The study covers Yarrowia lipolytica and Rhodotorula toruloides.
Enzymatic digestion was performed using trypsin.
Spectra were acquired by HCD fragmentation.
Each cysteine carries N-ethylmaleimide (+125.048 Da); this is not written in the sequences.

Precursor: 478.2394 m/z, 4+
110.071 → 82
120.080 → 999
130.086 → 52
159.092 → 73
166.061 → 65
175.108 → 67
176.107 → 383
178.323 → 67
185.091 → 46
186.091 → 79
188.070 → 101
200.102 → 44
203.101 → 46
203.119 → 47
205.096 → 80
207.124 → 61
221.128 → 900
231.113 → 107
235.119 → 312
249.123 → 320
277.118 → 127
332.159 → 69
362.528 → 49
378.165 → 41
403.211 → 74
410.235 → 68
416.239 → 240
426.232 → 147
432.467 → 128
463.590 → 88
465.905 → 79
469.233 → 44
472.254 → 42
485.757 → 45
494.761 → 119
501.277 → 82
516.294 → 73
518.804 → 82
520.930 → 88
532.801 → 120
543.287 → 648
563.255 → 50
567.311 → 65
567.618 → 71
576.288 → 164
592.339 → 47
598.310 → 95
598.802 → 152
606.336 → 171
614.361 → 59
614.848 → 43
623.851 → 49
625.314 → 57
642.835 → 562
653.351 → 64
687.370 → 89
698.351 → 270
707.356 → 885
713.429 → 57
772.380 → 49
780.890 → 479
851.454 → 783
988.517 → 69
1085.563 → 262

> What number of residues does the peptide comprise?
Peptide length = 16 residues.

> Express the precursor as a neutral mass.
That works out to 1908.928 Da: (m/z − 1.00728) × 4.

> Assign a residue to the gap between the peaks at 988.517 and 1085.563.
The gap amounts to 97.046; the matching residue is proline (P) at residue mass 97.053.

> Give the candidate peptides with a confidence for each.
FTTFEAQPHPTHIRPM (0.99)

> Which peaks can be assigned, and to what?
immonium H at 110.071, immonium F at 120.080, internal TT-CO at 175.108, internal TT-H2O at 185.091, internal AQ at 200.102, internal TT at 203.101, internal PH-CO at 207.124, a(2) at 221.128, b(2)-H2O at 231.113, internal PH at 235.119, b(2) at 249.123, internal FE at 277.118, b(3)-H2O at 332.159, y(9)+++ at 362.528, internal TFE at 378.165, y(3) at 403.211, y(7)++ at 426.232, y(8)-H2O++ at 485.757, y(8)++ at 494.761, y(4) at 516.294, y(13)+++ at 520.930, y(9)++ at 543.287, y(10)-H2O++ at 598.310, y(10)-NH3++ at 598.802, y(11)++ at 642.835, y(5) at 653.351, y(12)-H2O++ at 698.351, y(12)++ at 707.356, y(13)-NH3++ at 772.380, y(13)++ at 780.890, y(7) at 851.454, y(8) at 988.517, y(9) at 1085.563

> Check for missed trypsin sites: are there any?
No missed sites.

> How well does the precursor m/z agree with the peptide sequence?
Calculation gives m/z 478.2399, hence an error of -1.0 ppm.

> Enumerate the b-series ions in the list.
b2.